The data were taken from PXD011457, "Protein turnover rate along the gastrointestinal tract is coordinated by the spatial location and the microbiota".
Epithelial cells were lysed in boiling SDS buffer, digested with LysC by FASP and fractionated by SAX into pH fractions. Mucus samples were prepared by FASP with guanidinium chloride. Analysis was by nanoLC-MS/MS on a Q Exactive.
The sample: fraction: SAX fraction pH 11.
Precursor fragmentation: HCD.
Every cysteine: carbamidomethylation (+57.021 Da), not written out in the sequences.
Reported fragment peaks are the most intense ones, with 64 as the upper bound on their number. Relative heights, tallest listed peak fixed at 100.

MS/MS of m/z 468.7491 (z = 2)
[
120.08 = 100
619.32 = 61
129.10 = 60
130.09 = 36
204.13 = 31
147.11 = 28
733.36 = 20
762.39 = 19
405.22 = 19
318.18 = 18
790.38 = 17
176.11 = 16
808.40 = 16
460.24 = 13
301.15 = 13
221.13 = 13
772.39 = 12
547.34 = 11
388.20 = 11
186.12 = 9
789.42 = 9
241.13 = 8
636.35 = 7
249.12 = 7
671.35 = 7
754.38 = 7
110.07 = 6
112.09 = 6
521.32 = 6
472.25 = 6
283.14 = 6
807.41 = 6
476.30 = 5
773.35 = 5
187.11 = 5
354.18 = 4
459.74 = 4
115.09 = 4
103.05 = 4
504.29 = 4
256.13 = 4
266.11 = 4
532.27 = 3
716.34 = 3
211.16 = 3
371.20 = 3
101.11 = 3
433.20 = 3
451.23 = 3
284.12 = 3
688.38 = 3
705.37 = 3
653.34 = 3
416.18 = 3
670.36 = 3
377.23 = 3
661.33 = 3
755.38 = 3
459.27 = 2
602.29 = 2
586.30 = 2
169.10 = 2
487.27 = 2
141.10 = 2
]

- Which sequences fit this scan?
  FTRVDNGK
Confidence: 0.99

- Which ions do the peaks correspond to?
  - y1, 147.11
- y2, 204.13
- y3, 318.18
- y4, 433.20
- y5, 532.27
- y6, 688.38
- y7, 789.42
- b2, 249.12
- b3, 405.22
- b4, 504.29
- b5, 619.32
- b6, 733.36
- b7, 790.38
- y1-H2O, 129.10
- y1-NH3, 130.09
- y2-H2O, 186.12
- y2-NH3, 187.11
- y3-NH3, 301.15
- y4-NH3, 416.18
- y6-H2O, 670.36
- y6-NH3, 671.35
- y7-NH3, 772.39
- b3-NH3, 388.20
- b4-NH3, 487.27
- b5-NH3, 602.29
- b6-NH3, 716.34
- a2, 221.13
- a3, 377.23
- a4, 476.30
- a6, 705.37
- a7, 762.39
- precursor-H2O(2+), 459.74
- precursor-NH3(2+), 460.24
- RVD internal, 371.20
- TRVD internal, 472.25
- imm. K, 101.11
- imm. R-NH3, 112.09
- imm. F, 120.08

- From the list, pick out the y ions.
  y1, y2, y3, y4, y5, y6 and y7.

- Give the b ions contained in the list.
  b2, b3, b4, b5, b6 and b7.

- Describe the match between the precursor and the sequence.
  +1.2 ppm, based on a calculated m/z of 468.7485.